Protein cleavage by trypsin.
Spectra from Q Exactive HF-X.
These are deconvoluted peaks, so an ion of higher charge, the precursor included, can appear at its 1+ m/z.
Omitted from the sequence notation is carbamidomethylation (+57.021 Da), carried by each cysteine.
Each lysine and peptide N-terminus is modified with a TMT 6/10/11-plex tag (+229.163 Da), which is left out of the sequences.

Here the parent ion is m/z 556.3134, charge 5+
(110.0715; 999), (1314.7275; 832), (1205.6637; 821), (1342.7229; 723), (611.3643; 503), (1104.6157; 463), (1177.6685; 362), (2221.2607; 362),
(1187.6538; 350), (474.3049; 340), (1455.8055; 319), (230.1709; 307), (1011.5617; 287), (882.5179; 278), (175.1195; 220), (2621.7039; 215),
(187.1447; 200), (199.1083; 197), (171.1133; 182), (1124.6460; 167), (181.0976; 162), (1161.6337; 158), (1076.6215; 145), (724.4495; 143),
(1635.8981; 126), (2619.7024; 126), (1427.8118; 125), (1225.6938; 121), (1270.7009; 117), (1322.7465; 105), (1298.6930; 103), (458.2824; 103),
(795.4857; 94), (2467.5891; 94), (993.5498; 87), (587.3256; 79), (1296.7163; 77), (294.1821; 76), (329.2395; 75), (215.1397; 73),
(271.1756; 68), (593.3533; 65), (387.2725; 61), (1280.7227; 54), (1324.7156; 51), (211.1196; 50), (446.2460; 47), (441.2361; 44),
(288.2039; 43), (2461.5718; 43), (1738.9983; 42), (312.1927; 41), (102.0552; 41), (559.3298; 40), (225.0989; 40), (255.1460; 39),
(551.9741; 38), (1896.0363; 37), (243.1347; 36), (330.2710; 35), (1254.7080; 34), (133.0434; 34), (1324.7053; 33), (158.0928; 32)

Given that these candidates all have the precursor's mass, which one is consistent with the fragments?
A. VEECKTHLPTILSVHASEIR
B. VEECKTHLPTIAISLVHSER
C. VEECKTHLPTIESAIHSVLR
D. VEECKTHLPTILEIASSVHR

Answer C: VEECKTHLPTIESAIHSVLR. Matched ions (b and y): 14 for A, 13 for B, 21 for C and 13 for D.

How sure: 99%
Assigned peaks: 110.0715 imm(H), 1314.7275 a7, 1205.6637 b6, 1342.7229 b7, 611.3643 y5, 1104.6157 b5, 1177.6685 a6, 1187.6538 b6-H2O, 474.3049 y4, 1455.8055 b8, 230.1709 cleaved tag, 1011.5617 y9, 882.5179 y8, 175.1195 y1, 187.1447 int TI-CO, 199.1083 int PT, 171.1133 int PT-CO, 1124.6460 y10, 181.0976 int PT-H2O, 1076.6215 a5, 724.4495 y6, 1635.8981 b10-H2O, 1427.8118 a8, 1225.6938 y11, 1322.7465 y12, 458.2824 b2, 795.4857 y7, 993.5498 y9-H2O, 587.3256 b3, 294.1821 int LPT-H2O, 329.2395 b1, 215.1397 int TI, 271.1756 y2-NH3, 593.3533 y5-H2O, 387.2725 y3, 441.2361 int PTIE, 288.2039 y2, 312.1927 int LPT, 102.0552 imm(E), 559.3298 a3, 225.0989 int HS, 551.9741 b10^3, 1896.0363 b12, 243.1347 int IE, 133.0434 imm(C(cam)), 1324.7053 b7-H2O, 158.0928 y1-NH3